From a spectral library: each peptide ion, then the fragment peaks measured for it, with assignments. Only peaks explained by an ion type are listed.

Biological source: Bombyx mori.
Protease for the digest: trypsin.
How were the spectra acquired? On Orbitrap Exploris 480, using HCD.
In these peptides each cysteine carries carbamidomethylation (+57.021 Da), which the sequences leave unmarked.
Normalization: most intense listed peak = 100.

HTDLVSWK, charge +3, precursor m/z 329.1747
Mz=110.071 abundance=78 id=Imm-H
Mz=129.102 abundance=32 id=y1-H2O
Mz=130.086 abundance=42 id=y1-NH3
Mz=147.113 abundance=69 id=y1
Mz=159.092 abundance=19 id=Imm-W
Mz=159.113 abundance=2 id=internal VS-CO
Mz=169.098 abundance=2 id=internal VS-H2O
Mz=187.107 abundance=3 id=internal VS
Mz=210.615 abundance=2 id=y3++
Mz=211.116 abundance=3 id=a2
Mz=217.083 abundance=2 id=internal TD
Mz=221.103 abundance=3 id=b2-H2O
Mz=239.114 abundance=26 id=b2
Mz=246.124 abundance=55 id=internal SW-CO
Mz=274.119 abundance=24 id=internal SW
Mz=315.181 abundance=2 id=y2-H2O
Mz=316.167 abundance=5 id=y2-NH3
Mz=333.192 abundance=22 id=y2
Mz=336.131 abundance=18 id=b3-H2O
Mz=354.141 abundance=100 id=b3
Mz=420.224 abundance=68 id=y3
Mz=439.230 abundance=28 id=a4
Mz=449.215 abundance=14 id=b4-H2O
Mz=467.225 abundance=68 id=b4
Mz=501.286 abundance=3 id=y4-H2O
Mz=519.295 abundance=10 id=y4
P(correct): 99%

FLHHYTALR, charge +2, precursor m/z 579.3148
Mz=136.076 abundance=5 id=Imm-Y
Mz=158.093 abundance=3 id=y1-NH3
Mz=175.119 abundance=24 id=y1
Mz=223.155 abundance=2 id=internal LH-CO
Mz=233.165 abundance=15 id=a2
Mz=247.131 abundance=6 id=internal HH-CO
Mz=251.150 abundance=6 id=internal LH
Mz=261.160 abundance=2 id=b2
Mz=271.177 abundance=3 id=y2-NH3
Mz=273.134 abundance=4 id=internal HY-CO
Mz=275.125 abundance=15 id=internal HH
Mz=288.202 abundance=1 id=y2
Mz=301.130 abundance=8 id=internal HY
Mz=318.145 abundance=1 id=internal YTA-H2O
Mz=336.154 abundance=1 id=internal YTA
Mz=342.214 abundance=2 id=y3-NH3
Mz=359.240 abundance=3 id=y3
Mz=371.705 abundance=2 id=y6-H2O++
Mz=380.209 abundance=11 id=b3-H2O
Mz=380.710 abundance=34 id=y6++
Mz=388.212 abundance=1 id=internal LHH
Mz=398.219 abundance=37 id=b3
Mz=402.180 abundance=1 id=internal HYT
Mz=438.191 abundance=2 id=internal HHY
Mz=440.232 abundance=3 id=y7-H2O++
Mz=443.262 abundance=1 id=y4-NH3
Mz=449.239 abundance=40 id=y7++
Mz=460.289 abundance=20 id=y4
Mz=473.214 abundance=2 id=internal HYTA
Mz=505.782 abundance=5 id=y8++
Mz=507.284 abundance=6 id=a4
Mz=535.275 abundance=4 id=b4
Mz=605.335 abundance=2 id=y5-H2O
Mz=606.328 abundance=2 id=y5-NH3
Mz=623.352 abundance=67 id=y5
Mz=698.349 abundance=2 id=b5
Mz=742.402 abundance=2 id=y6-H2O
Mz=743.385 abundance=6 id=y6-NH3
Mz=760.411 abundance=100 id=y6
Mz=799.395 abundance=1 id=b6
Mz=852.420 abundance=1 id=b7-H2O
Mz=870.425 abundance=2 id=b7
Mz=880.450 abundance=2 id=y7-NH3
Mz=897.471 abundance=25 id=y7
P(correct): 99%

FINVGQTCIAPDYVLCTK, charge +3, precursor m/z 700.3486
Mz=233.165 abundance=62 id=a2
Mz=261.160 abundance=24 id=b2
Mz=375.208 abundance=29 id=b3
Mz=408.191 abundance=35 id=y3
Mz=474.276 abundance=16 id=b4
Mz=498.251 abundance=26 id=y8++
Mz=521.276 abundance=36 id=y4
Mz=620.344 abundance=19 id=y5
Mz=659.349 abundance=13 id=b6
Mz=783.409 abundance=31 id=y6
Mz=898.442 abundance=29 id=y7
Mz=920.431 abundance=15 id=b8
Mz=995.489 abundance=100 id=y8
Mz=1066.532 abundance=29 id=y9
P(correct): 99%

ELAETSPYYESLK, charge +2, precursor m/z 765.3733
Mz=215.139 abundance=100 id=a2
Mz=225.123 abundance=14 id=b2-H2O
Mz=243.134 abundance=40 id=b2
Mz=284.125 abundance=11 id=internal AET-H2O
Mz=296.161 abundance=14 id=b3-H2O
Mz=302.136 abundance=10 id=internal AET
Mz=312.156 abundance=20 id=internal ESL-H2O
Mz=314.170 abundance=14 id=b3
Mz=330.168 abundance=23 id=internal ESL
Mz=347.230 abundance=19 id=y3
Mz=450.231 abundance=10 id=y7++
Mz=476.274 abundance=12 id=y4
Mz=493.231 abundance=19 id=internal YESL
Mz=639.340 abundance=18 id=y5
Mz=899.452 abundance=59 id=y7
Mz=986.496 abundance=43 id=y8
Mz=1087.536 abundance=36 id=y9
Mz=1198.584 abundance=11 id=y10-H2O
Mz=1216.579 abundance=16 id=y10
Mz=1287.611 abundance=24 id=y11
P(correct): 99%

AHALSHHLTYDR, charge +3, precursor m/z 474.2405
Mz=158.093 abundance=17 id=y1-NH3
Mz=175.119 abundance=100 id=y1
Mz=181.109 abundance=27 id=a2
Mz=209.104 abundance=55 id=b2
Mz=273.120 abundance=6 id=y2-NH3
Mz=280.141 abundance=13 id=b3
Mz=290.147 abundance=9 id=y2
Mz=322.189 abundance=12 id=internal HAL
Mz=402.705 abundance=21 id=y6++
Mz=409.223 abundance=6 id=internal HALS
Mz=436.187 abundance=4 id=y3-NH3
Mz=450.565 abundance=5 id=y11+++
Mz=453.208 abundance=15 id=y3
Mz=471.235 abundance=6 id=y7++
Mz=514.751 abundance=6 id=y8++
Mz=515.259 abundance=6 id=internal HLTY
Mz=554.258 abundance=33 id=y4
Mz=571.297 abundance=6 id=y9++
Mz=599.313 abundance=4 id=b6-H2O
Mz=606.814 abundance=15 id=y10++
Mz=667.343 abundance=45 id=y5
Mz=804.401 abundance=25 id=y6
Mz=1028.503 abundance=5 id=y8
P(correct): 99%